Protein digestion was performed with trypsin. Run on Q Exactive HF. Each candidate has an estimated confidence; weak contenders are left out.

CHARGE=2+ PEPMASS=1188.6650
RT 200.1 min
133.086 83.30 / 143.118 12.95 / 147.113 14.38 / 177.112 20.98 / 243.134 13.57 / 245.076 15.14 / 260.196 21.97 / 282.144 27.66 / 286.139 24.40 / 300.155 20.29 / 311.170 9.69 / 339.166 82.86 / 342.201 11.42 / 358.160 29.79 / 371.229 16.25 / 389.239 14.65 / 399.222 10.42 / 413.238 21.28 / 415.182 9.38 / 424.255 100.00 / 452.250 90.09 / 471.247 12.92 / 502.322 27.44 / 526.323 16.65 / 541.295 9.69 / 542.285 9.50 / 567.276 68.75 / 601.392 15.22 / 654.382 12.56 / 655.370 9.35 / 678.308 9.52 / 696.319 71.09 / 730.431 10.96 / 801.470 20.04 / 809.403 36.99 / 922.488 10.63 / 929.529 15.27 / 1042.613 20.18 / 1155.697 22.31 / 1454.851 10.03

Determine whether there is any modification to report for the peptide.
Yes. On the peptide: cyclisation to pyroglutamate on the N-terminus.

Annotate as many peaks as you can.
  147.11 y1
  260.20 y2
  389.24 y3
  502.32 y4
  601.39 y5
  730.43 y6
  801.47 y7
  929.53 y8
  1042.61 y9
  1155.70 y10
  1454.85 y13
  282.14 b3
  339.17 b4
  452.25 b5
  567.28 b6
  696.32 b7
  809.40 b8
  922.49 b9
  371.23 y3-18
  678.31 b7-18
  311.17 a4
  424.26 a5
  243.13 int. EL
  245.08 int. DE
  286.14 int. GID
  300.16 int. LDA
  342.20 int. LLD
  358.16 int. IDE
  399.22 int. LGID
  413.24 int. LLDA
  415.18 int. GIDE
  471.25 int. IDEL

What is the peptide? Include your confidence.
(pyro)-QGLGIDELLDAILLQAEVLELK
Confidence: 0.99
Alternatives: none close

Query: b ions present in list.
b3, b4, b5, b6, b7, b8 and b9.

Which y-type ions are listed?
y1, y2, y3, y4, y5, y6, y7, y8, y9, y10 and y13.

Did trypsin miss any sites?
The peptide contains none.